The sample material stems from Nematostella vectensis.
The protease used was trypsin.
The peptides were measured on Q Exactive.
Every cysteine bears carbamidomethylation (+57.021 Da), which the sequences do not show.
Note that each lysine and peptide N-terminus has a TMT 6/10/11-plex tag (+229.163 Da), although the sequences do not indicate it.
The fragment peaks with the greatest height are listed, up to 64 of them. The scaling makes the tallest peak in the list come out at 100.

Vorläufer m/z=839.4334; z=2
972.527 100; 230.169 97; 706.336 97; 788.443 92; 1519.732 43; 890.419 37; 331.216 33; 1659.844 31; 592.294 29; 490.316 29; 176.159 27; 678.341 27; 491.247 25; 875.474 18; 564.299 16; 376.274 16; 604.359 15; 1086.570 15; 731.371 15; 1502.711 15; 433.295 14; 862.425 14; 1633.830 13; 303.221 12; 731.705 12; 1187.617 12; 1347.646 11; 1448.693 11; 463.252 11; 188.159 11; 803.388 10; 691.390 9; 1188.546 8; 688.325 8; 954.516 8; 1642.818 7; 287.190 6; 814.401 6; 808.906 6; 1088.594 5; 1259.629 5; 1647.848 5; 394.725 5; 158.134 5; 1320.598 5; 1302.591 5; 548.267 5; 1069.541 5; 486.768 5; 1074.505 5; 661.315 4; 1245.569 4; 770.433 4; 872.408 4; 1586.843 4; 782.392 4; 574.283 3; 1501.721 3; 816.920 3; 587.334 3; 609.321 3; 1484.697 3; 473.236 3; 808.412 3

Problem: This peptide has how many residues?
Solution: The peptide has 12 residues.

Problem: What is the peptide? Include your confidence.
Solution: TCTNPSPSNGGK (99%)

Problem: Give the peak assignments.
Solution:
230.169 → whole tag
303.221 → a1
331.216 → b1
376.274 → y1
394.725 → y6²⁺
433.295 → y2
463.252 → a2
473.236 → b2-H2O
486.768 → y8²⁺
490.316 → y3
491.247 → b2
564.299 → a3
574.283 → b3-H2O
587.334 → y4-NH3
592.294 → b3
604.359 → y4
678.341 → a4
688.325 → b4-H2O
691.390 → y5
706.336 → b4
770.433 → y6-H2O
788.443 → y6
803.388 → b5
862.425 → a6
872.408 → b6-H2O
875.474 → y7
890.419 → b6
954.516 → y8-H2O
972.527 → y8
1069.541 → y9-NH3
1074.505 → b8
1086.570 → y9
1187.617 → y10
1188.546 → b9
1245.569 → b10
1302.591 → b11
1347.646 → y11

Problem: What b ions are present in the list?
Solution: b1, b2, b3, b4, b5, b6, b8, b9, b10 and b11.

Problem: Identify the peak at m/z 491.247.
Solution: The m/z 491.247 peak is b2, meaning the first 2 residues (TC), charge 1+.